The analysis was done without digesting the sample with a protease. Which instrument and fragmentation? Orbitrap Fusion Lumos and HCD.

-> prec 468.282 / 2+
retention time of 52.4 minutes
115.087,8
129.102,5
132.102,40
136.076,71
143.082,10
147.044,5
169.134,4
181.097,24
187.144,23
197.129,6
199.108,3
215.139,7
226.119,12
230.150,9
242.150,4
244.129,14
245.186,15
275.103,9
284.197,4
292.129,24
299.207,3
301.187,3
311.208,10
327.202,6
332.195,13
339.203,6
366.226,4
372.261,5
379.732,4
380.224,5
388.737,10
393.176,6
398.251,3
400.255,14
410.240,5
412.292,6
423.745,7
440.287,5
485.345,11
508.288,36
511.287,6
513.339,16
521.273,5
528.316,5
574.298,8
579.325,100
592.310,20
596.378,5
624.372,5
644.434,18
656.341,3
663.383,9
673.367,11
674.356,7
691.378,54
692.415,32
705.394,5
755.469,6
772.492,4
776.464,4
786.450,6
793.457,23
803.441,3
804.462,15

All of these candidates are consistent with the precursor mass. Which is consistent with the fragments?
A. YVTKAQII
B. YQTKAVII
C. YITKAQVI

B; YQTKAVII. Ion types: b and y; matched: 5 for A, 10 for B and 4 for C.

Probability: 99%
Matched peaks: {"132.102": "y1", "136.076": "immonium Y", "245.186": "y2", "275.103": "b2-NH3", "284.197": "internal-AVI", "292.129": "b2", "299.207": "internal-KAV", "301.187": "internal-TKA", "393.176": "b3", "400.255": "internal-TKAV", "412.292": "internal-KAVI", "521.273": "b4", "574.298": "b5-H2O", "592.310": "b5", "644.434": "y6", "663.383": "a6", "673.367": "b6-H2O", "674.356": "b6-NH3", "691.378": "b6", "755.469": "y7-NH3", "772.492": "y7", "776.464": "a7", "786.450": "b7-H2O", "804.462": "b7"}